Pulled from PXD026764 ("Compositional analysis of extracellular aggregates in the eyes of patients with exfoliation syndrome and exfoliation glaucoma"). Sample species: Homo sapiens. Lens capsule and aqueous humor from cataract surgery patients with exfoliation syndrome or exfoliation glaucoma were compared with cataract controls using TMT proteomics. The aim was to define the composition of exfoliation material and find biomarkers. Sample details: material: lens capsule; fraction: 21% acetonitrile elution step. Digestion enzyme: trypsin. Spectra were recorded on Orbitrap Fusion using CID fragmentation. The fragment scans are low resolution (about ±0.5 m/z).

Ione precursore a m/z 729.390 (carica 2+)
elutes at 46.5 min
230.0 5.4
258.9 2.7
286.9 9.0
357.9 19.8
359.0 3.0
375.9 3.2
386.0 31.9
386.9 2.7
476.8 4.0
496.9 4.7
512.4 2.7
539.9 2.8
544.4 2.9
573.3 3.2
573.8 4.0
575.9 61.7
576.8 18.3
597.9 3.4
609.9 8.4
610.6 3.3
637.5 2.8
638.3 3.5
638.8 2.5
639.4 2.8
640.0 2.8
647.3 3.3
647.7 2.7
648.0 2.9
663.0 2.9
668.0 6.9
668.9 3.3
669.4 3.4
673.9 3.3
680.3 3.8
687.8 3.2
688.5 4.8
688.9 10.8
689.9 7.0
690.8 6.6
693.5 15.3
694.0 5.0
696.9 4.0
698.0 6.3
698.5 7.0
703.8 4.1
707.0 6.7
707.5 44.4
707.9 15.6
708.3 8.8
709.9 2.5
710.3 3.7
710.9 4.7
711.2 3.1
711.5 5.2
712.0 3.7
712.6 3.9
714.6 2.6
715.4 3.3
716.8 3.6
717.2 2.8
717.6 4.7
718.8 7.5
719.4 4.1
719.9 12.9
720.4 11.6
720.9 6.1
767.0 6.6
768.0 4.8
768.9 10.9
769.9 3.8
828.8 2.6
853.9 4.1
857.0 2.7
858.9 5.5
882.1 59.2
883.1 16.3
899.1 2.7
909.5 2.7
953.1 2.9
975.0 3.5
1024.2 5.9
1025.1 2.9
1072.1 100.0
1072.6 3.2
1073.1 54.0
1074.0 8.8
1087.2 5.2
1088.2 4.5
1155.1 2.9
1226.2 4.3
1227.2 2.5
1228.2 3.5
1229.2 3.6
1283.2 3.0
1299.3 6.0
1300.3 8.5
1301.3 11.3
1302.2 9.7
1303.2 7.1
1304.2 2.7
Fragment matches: 575.9 = y6, 1072.1 = y11, 286.9 = b1, 386.0 = b2, 539.9 = b4, 668.0 = b5, 767.0 = b6, 882.1 = b7, 953.1 = b8, 1024.2 = b9, 1226.2 = b11, 258.9 = a1, 357.9 = a2, 719.9 = parent-H2O^2, 386.9 = b2 iso1, 576.8 = y6 iso1, 668.9 = b5 iso1, 883.1 = b7 iso1, 1025.1 = b9 iso1, 1227.2 = b11 iso1
Match: (tmt)-GVPGQVDAAMAGR, probability 95%
Formula: C58[13C]4H105N18[15N]O19S | Theoretical neutral mass: 1456.7659 Da | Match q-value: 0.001 | Protein match: Vitronectin (VTN, P04004) | Protein's organism: Homo sapiens | Measured neutral mass: 1456.765 Da | Termini: one end was not made by the enzyme